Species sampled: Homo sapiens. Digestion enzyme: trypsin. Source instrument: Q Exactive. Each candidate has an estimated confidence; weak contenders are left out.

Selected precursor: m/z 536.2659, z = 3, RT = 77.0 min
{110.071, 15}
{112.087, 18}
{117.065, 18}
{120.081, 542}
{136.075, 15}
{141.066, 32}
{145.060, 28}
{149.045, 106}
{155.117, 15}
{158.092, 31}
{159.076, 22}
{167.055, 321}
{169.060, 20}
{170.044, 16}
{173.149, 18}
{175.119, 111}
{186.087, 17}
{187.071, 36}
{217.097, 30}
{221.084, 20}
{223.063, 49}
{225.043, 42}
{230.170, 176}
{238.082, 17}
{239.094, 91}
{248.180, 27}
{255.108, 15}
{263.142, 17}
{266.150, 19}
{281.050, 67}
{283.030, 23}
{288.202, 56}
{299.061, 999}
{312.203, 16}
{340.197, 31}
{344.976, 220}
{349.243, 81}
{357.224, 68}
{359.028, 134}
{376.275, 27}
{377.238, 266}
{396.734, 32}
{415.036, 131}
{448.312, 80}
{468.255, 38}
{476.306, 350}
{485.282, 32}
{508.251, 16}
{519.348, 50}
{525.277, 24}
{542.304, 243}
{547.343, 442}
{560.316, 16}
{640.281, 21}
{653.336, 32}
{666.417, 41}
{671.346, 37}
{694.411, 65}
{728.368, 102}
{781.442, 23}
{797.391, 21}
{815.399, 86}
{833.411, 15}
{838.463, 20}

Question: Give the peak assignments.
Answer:
* 175.119 = y1 +R
* 288.202 = y2 +L
* 640.281 = y5 +GQS[Phospho]
* 377.238 = b1 +[TMT6plex]-F
* 476.306 = b2 +V
* 547.343 = b3 +A
* 694.411 = b4 +F
* 781.442 = b5 +S
* 838.463 = b6 +G
* 158.092 = y1-NH3
* 357.224 = y3-H3PO4
* 485.282 = y4-H3PO4
* 542.304 = y5-H3PO4
* 671.346 = y6-H3PO4
* 728.368 = y7-H3PO4
* 815.399 = y8-H3PO4
* 349.243 = a1
* 448.312 = a2
* 519.348 = a3
* 666.417 = a4
* 117.065 = internal SG-CO
* 145.060 = internal SG
* 159.076 = internal GE-CO
* 169.060 = internal GE-H2O
* 186.087 = internal GQ
* 187.071 = internal GE
* 112.087 = Imm-R-NH3
* 120.081 = Imm-F
* 230.170 = intact tag

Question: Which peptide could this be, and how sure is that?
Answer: [TMT6plex]-FVAFSGEGQS[Phospho]LR
Assignment confidence: 99%

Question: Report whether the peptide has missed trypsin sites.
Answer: Zero.

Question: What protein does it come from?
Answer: Ubiquitin recognition factor in ER-associated degradation protein 1 (UFD1, Q92890), residues 290 to 301.

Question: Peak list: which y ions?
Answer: y1, y2 and y5.